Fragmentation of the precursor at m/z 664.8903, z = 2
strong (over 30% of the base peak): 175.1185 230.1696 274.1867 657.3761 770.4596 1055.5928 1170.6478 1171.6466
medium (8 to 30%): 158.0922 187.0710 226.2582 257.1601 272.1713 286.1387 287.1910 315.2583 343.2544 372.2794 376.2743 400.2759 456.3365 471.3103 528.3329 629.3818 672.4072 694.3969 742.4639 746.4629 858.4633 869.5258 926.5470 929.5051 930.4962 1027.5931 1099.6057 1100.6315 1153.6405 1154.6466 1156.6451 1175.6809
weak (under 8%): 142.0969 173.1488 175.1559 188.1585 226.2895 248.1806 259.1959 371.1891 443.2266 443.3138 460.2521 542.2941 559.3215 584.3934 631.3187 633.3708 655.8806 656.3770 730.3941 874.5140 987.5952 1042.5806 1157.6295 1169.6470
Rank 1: [TMT6plex]-GLAGEIVGEVR, confident
Modifications: a TMT 6/10/11-plex tag on the N-terminus | Molecular formula: C55[13C]4H102N15[15N]O18 | Monoisotopic mass: 1327.7663 Da | Precursor error: -0.2 ppm | Intensity explained: 68% | Bond coverage: 10 of 10 | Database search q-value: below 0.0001 | Source protein: Regulator of microtubule dynamics protein 3 (RMDN3, Q96TC7) | Location: 117-127 | Neutral mass: 1327.766 Da | Order not fixed by the main ion series: none
Fragment annotation:
158.0922 y1-NH3
175.1185 y1
187.0710 int GE
230.1696 tag ion
257.1601 y2-NH3
259.1959 a1
274.1867 y2
286.1387 int VGE
287.1910 b1
371.1891 int LAGE
372.2794 a2
400.2759 b2
443.2266 y4-NH3
443.3138 a3
460.2521 y4
471.3103 b3
528.3329 b4
542.2941 y5-NH3
559.3215 y5
629.3818 a5
655.8806 precursor-H2O(2+)
656.3770 precursor-NH3(2+)
657.3761 b5
672.4072 y6
742.4639 a6
770.4596 b6
858.4633 y8
869.5258 b7
926.5470 b8
929.5051 y9
1027.5931 a9
1042.5806 y10
1055.5928 b9
1154.6466 b10

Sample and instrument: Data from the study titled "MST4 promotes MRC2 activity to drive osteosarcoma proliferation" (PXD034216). The analysed material came from Homo sapiens. Sample conditions: strain: SaOS-2; material: osteosarcoma cells; tmt mix: MST4 overexpression and empty vector control, three replicates each. Digestion enzyme: trypsin. Instrument and fragmentation method: Orbitrap Fusion, HCD.